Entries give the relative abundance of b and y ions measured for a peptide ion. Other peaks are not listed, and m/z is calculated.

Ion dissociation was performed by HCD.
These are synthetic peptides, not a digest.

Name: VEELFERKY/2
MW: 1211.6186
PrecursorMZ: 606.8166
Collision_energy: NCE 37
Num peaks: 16
182.081 3 y1
229.118 85 b2
310.176 8 y2
358.161 30 b3
371.698 6 y5++
428.240 7 y6++
466.277 27 y3
471.245 2 b4
492.761 6 y7++
557.282 6 y8++
595.320 32 y4
742.388 98 y5
855.472 70 y6
984.515 100 y7
1031.552 2 b8
1113.557 49 y8

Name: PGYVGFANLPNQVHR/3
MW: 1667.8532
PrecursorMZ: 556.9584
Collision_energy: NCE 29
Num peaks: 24
155.081 17 b2
175.119 15 y1
312.178 10 y2
318.145 18 b3
375.704 60 y6++
411.246 5 y3
417.213 16 b4
432.246 5 y7++
474.235 7 b5
489.267 5 y8++
524.786 6 y9++
598.320 5 y10++
621.303 14 b6
626.831 21 y11++
653.348 14 y5
676.365 15 y12++
692.340 14 b7
750.401 100 y6
757.897 11 y13++
786.408 18 y14++
806.383 30 b8
863.485 5 y7
919.467 8 b9
977.528 5 y8

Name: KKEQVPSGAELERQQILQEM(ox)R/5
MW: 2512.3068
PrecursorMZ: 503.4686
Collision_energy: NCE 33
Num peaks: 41
129.102 60 b2++
175.119 46 y1
257.197 9 b2
257.653 1 b4++
290.131 4 y4++
307.187 13 b5++
322.154 24 y2
346.673 8 y5++
355.713 10 b6++
386.240 3 b3
399.229 17 b7++
427.740 20 b8++
451.197 44 y3
463.259 47 b9++
467.245 2 y7++
484.932 6 b13+++
487.261 10 y11+++
527.618 35 b14+++
527.780 53 b10++
531.274 3 y8++
570.304 33 b15+++
579.255 100 y4
584.322 12 b11++
609.325 4 y9++
613.367 44 b5
634.323 9 y16+++
648.843 3 b12++
673.846 7 y10++
692.340 31 y5
726.894 6 b13++
730.388 5 y11++
731.394 3 b19+++
790.923 26 b14++
797.452 4 b7
854.473 4 b8
854.952 40 b15++
858.939 3 y14++
902.455 4 y15++
911.495 5 b16++
925.510 5 b9
1054.553 3 b10

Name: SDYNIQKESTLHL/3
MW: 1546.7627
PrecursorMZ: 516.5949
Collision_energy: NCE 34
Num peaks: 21
132.102 7 y1
203.066 52 b2
242.150 9 y4++
269.161 100 y2
366.130 6 b3
382.245 12 y3
414.235 12 y7++
478.264 6 y8++
480.173 10 b4
483.293 9 y4
534.806 14 y9++
570.325 28 y5
591.828 22 y10++
593.257 6 b5
673.359 27 y11++
699.367 29 y6
730.873 9 y12++
827.462 33 y7
955.521 17 y8
1068.605 9 y9
1182.648 2 y10

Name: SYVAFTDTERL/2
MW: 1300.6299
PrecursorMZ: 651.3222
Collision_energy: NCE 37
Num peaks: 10
132.102 11 y1
251.103 100 b2
288.203 12 y2
350.171 31 b3
518.293 39 y4
633.320 20 y5
734.368 41 y6
881.436 75 y7
952.473 98 y8
1051.542 40 y9

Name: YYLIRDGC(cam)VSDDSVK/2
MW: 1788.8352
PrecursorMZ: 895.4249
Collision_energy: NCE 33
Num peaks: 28
147.113 100 y1
246.181 49 y2
327.134 87 b2
333.213 73 y3
440.218 38 b3
441.229 3 b7++
448.240 52 y4
563.267 17 y5
650.299 33 y6
671.808 6 b11++
709.403 16 b5
729.322 10 b12++
732.362 15 y13++
749.368 13 y7
813.893 11 y14++
824.430 29 b6
881.452 6 b7
966.420 24 y9
1041.482 29 b8
1081.447 11 y10
1140.551 37 b9
1227.583 18 b10
1237.548 6 y11
1342.610 55 b11
1350.632 5 y12
1457.637 72 b12
1544.669 31 b13
1643.737 7 b14

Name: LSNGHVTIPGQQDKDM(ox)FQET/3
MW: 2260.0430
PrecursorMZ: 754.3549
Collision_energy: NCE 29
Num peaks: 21
120.066 34 y1
201.123 6 b2
249.108 11 y2
355.185 5 b7++
372.188 7 b4
377.167 4 y3
509.247 19 b5
552.793 4 b11++
608.315 35 b6
709.363 54 b7
720.309 10 y12++
795.897 12 b15++
822.447 100 b8
827.375 4 y14++
869.415 27 b16++
942.949 9 b17++
976.521 8 b10
1006.978 8 b18++
1029.419 5 y8
1104.580 6 b11
1157.478 7 y9

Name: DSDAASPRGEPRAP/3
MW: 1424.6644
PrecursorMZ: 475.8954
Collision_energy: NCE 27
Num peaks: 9
116.071 53 y1
203.066 22 b2
318.093 14 b3
440.262 32 y4
483.759 39 y9++
519.278 65 y10++
554.797 63 y11++
612.310 100 y12++
655.826 28 y13++

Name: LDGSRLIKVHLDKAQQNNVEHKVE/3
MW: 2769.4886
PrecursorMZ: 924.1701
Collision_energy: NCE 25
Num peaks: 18
148.060 13 y1
375.224 50 y3
512.283 62 y4
560.335 19 b10++
616.877 24 b11++
641.325 21 y5
674.391 55 b12++
712.368 40 y12++
738.438 57 b13++
773.957 41 b14++
837.986 33 b15++
894.953 20 y15++
902.015 36 b16++
968.480 23 y8
1016.058 28 b18++
1065.593 35 b19++
1130.114 100 b20++
1198.643 44 b21++

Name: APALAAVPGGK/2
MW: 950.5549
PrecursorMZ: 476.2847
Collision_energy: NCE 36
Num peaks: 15
147.113 2 y1
169.097 35 b2
204.134 6 y2
240.134 17 b3
261.156 6 y3
353.218 6 b4
358.208 100 y4
424.255 5 b5
440.766 3 y10++
457.277 7 y5
495.293 1 b6
528.314 7 y6
599.351 16 y7
712.435 10 y8
783.472 9 y9

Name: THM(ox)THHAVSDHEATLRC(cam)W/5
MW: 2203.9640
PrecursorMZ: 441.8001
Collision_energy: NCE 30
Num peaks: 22
205.097 16 y1
239.114 100 b2
312.632 7 b5++
365.128 15 y2
381.161 38 b6++
386.149 18 b3
416.680 35 b7++
424.184 70 b11+++
466.214 19 b8++
467.198 63 b12+++
487.197 11 b4
490.877 32 b13+++
521.229 90 y3
524.560 13 b14+++
567.243 96 b10++
624.256 26 b5
634.313 27 y4
635.773 20 b11++
637.783 8 y10++
735.361 15 y5
806.398 18 y6
935.440 7 y7

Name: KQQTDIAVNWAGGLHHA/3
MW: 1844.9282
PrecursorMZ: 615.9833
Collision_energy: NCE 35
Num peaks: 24
227.114 48 y2
257.161 5 b2
296.154 7 y6++
331.672 6 y7++
357.693 4 b6++
364.173 38 y3
393.211 9 b7++
424.712 14 y8++
442.745 3 b8++
477.257 4 y4
486.267 5 b4
534.278 15 y5
591.300 100 y6
592.807 6 b10++
601.294 38 b5
662.337 77 y7
714.378 38 b6
731.365 3 y14++
785.415 61 b7
848.416 39 y8
884.484 20 b8
962.459 17 y9
998.527 28 b9
1061.528 3 y10

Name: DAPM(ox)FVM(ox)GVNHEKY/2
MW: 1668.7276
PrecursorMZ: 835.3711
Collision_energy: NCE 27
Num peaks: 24
182.081 1 y1
187.071 1 b2
284.124 3 b3
310.176 8 y2
431.159 4 b4
439.219 4 y3
576.278 5 y4
578.228 4 b5
620.295 5 y10++
677.296 3 b6
690.321 8 y5
693.813 2 y11++
742.339 100 y12++
777.858 7 y13++
789.389 1 y6
824.332 1 b7
846.410 9 y7
980.422 1 b9
993.446 11 y8
1092.514 7 y9
1231.523 1 b11
1239.583 6 y10
1360.566 1 b12
1386.618 1 y11